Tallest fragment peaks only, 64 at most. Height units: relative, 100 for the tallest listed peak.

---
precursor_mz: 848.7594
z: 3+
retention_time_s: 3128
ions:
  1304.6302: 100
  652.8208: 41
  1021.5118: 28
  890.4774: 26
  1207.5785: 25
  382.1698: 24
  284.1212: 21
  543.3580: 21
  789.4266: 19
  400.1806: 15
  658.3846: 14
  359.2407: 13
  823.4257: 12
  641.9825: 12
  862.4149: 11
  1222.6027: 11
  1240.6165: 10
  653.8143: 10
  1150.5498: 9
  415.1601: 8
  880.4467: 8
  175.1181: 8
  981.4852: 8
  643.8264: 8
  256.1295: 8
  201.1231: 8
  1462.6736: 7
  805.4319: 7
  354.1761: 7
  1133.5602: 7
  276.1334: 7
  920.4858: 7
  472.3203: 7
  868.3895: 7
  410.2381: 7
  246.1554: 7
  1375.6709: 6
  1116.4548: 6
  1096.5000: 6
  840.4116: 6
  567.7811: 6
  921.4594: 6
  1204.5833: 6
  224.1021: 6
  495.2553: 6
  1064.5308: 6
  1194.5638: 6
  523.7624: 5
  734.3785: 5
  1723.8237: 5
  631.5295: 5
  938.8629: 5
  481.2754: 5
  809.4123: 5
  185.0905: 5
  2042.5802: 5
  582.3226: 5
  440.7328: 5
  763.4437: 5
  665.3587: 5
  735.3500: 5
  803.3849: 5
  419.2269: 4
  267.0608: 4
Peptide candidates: {"SGPSAPLAGAATTSAPGEMTMDAILAR": "90%"}
PTMs: none
Formula: C106H178N30O38S2
Backbone bonds with an ion: 17 of 26
Taxon: Canis lupus
Explained peaks:
m/z 1304.6302: y12
m/z 652.8208: y12++
m/z 1021.5118: y9
m/z 890.4774: y8
m/z 1207.5785: y11
m/z 382.1698: b5-H2O
m/z 284.1212: PGE internal
m/z 543.3580: y5
m/z 789.4266: y7
m/z 400.1806: b5
m/z 658.3846: y6
m/z 359.2407: y3
m/z 1222.6027: b15-H2O
m/z 1240.6165: b15
m/z 1150.5498: y10
m/z 415.1601: PGEM internal
m/z 880.4467: b11
m/z 175.1181: y1
m/z 981.4852: b12
m/z 256.1295: PSA internal
m/z 472.3203: y4
m/z 410.2381: PLAGA internal
m/z 246.1554: y2
m/z 1375.6709: y13
m/z 224.1021: b3-H2O
m/z 1064.5308: b13-H2O
m/z 481.2754: PLAGAA internal
m/z 809.4123: b10
m/z 185.0905: PS internal

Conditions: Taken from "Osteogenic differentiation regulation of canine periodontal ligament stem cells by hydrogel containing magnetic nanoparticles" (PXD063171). The specimen is from Canis lupus lupus. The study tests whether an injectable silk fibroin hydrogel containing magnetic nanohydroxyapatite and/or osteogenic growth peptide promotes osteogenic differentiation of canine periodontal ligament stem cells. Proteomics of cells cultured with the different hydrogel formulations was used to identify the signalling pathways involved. Sample details: material: periodontal ligament stem cells. Protein digestion was performed with trypsin. Which instrument? Q Exactive.